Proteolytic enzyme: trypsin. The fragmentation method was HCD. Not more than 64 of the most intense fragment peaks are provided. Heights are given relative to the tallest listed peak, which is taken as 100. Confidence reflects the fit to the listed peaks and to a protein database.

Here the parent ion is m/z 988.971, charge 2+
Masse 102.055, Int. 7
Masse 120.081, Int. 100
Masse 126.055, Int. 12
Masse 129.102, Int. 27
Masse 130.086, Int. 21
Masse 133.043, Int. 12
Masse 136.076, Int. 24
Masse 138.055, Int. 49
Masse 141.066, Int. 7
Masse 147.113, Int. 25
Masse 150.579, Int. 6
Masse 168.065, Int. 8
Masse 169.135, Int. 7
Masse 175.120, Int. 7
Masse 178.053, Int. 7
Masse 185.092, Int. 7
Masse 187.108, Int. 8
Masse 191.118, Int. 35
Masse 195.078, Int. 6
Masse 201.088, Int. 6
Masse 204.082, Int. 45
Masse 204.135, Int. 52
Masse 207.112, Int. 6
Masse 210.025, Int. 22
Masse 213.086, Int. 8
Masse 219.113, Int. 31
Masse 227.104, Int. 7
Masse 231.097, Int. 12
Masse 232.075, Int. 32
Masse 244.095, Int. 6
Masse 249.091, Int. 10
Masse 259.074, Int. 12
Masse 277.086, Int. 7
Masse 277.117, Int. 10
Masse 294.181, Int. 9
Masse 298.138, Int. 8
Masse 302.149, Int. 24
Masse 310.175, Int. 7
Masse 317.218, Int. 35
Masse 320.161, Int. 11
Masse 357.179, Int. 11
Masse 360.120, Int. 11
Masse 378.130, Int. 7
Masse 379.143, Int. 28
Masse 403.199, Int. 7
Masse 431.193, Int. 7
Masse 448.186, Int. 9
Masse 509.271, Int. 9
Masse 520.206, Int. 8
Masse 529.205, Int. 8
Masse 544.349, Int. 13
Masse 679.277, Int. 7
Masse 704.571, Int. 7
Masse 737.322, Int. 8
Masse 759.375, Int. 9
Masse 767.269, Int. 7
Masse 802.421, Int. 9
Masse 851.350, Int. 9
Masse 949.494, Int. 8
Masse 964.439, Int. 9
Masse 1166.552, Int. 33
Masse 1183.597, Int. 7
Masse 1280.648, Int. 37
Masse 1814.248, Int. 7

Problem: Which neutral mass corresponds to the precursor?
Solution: Neutral mass = 2 × (m/z − 1.00728) = 1975.927 Da.

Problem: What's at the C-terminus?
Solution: K, that is, lysine.

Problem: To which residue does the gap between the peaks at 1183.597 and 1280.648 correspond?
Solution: gap=97.051; residue=proline (P); residue mass=97.053

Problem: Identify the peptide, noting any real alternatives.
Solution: {"AFTEM[Oxidation]TPSFFEENILGK": 0.99}

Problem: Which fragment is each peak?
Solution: {"imm(E)": 102.06, "imm(F)": 120.08, "y_1-H2O": 129.10, "y_1-NH3": 130.09, "y_1": 147.11, "internal PS": 185.09, "y_2-NH3": 187.11, "a_2": 191.12, "y_2": 204.14, "internal TE-H2O": 213.09, "b_2": 219.11, "internal TE": 231.10, "internal EN": 244.10, "internal M[Oxidation]T": 249.09, "internal EM[Oxidation]-H2O": 259.07, "internal EM[Oxidation]": 277.09, "internal FE": 277.12, "b_3-H2O": 302.15, "y_3": 317.22, "b_3": 320.16, "internal ENI": 357.18, "internal TEM[Oxidation]-H2O": 360.12, "internal TEM[Oxidation]": 378.13, "b_4-H2O": 431.19, "internal FEEN": 520.21, "y_5": 544.35, "b_6-H2O": 679.28, "y_7": 802.42, "y_8": 949.49, "b_9-CH4SO": 964.44, "y_10": 1183.60, "y_11": 1280.65}

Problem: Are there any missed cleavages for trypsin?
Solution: The peptide contains none.

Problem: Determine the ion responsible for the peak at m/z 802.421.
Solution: Ion: y_7. m/z: 802.421. Corresponds to the last 7 residues (EENILGK), charge 1+.

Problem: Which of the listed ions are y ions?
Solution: y1, y2, y3, y5, y7, y8, y10 and y11.